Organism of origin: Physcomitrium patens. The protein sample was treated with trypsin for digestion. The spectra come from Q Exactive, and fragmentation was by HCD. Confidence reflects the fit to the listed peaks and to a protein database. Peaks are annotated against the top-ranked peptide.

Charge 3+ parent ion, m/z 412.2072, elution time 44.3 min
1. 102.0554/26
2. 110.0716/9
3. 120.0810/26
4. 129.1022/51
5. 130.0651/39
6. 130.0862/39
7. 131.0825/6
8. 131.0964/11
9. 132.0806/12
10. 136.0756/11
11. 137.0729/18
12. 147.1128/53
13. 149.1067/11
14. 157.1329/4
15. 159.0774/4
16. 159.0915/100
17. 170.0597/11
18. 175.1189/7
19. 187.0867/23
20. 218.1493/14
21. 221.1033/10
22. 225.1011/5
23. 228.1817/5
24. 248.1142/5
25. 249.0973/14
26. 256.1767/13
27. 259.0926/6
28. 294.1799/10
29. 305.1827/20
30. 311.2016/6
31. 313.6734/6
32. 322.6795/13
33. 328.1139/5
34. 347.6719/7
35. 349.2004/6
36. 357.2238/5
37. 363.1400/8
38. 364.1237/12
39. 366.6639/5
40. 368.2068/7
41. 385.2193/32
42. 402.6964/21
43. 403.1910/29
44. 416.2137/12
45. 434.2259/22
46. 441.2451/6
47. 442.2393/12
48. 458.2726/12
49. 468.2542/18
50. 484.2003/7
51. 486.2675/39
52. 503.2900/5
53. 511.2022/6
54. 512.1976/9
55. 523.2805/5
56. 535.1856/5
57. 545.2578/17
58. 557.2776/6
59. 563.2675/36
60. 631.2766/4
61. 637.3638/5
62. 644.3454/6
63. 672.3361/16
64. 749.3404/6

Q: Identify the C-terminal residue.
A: K, lysine.

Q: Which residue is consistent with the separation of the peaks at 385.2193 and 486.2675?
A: It works out to 101.0482, which fits threonine (T) (residue mass 101.0477).

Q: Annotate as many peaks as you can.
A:
y1+ +K 147.1128
y2+ +A 218.1493
y3+ +S 305.1827
y4+ +E 434.2259
y5+ +E 563.2675
y6+ +W 749.3404
b2+ +RV 256.1767
b3+ +E 385.2193
b4+ +T 486.2675
y1-H2O+ 129.1022
y1-NH3+ 130.0862
y4-H2O+ 416.2137
y5-H2O+ 545.2578
y6-NH3++ 366.6639
b2-NH3++ 120.0810
b4-H2O+ 468.2542
a2+ 228.1817
a3+ 357.2238
a4+ 458.2726
SA-CO internal 131.0825
SA internal 159.0774
EE internal 259.0926
imm. E 102.0554
imm. W 159.0915

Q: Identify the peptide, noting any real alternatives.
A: RVETWEESAK (99%)

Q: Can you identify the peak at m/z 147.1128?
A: m/z: 147.1128 | Ion: y1+ | Description: the last residue (K), charge 1+

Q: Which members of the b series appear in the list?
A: b2, b3 and b4.

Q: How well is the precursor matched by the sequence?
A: The mass error is +0.7 ppm, as the calculated m/z is 412.2069.

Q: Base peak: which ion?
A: That's imm. W at m/z 159.0915, in other words the immonium ion of tryptophan.